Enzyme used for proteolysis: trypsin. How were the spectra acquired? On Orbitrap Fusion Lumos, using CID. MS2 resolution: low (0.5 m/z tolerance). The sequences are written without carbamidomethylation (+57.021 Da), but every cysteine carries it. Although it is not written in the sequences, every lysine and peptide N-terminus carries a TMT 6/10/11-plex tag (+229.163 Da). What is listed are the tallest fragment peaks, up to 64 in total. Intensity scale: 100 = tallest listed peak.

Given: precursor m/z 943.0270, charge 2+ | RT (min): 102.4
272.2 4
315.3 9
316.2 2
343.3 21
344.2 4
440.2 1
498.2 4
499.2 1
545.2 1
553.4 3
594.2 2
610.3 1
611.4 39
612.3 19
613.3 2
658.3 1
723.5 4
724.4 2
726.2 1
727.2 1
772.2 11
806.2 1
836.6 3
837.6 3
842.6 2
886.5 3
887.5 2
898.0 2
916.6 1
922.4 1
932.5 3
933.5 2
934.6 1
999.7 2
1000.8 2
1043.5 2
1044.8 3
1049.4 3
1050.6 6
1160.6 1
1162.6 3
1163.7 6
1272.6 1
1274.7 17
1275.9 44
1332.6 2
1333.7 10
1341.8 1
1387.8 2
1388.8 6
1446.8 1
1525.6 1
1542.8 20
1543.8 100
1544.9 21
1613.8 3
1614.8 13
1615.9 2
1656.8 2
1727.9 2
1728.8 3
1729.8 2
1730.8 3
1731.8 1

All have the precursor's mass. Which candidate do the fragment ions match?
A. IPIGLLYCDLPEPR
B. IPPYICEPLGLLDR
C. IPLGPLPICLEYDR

A
Totals of matched b and y ions: 21 for A, 5 for B and 9 for C.

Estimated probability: 99%
Fragment matches:
y5 611.4
b1 343.3
y13 1542.8
y5 isotope 612.3
b9 1274.7
y13++ 772.2
a1 315.3
y2 272.2
b5 723.5
y4 498.2
y8 1049.4
b6 836.6
y9 1162.6
y7 886.5
b12 1613.8
b3 553.4
y11 1332.6
b5 isotope 724.4
b10 1387.8
b7 999.7
y4 isotope 499.2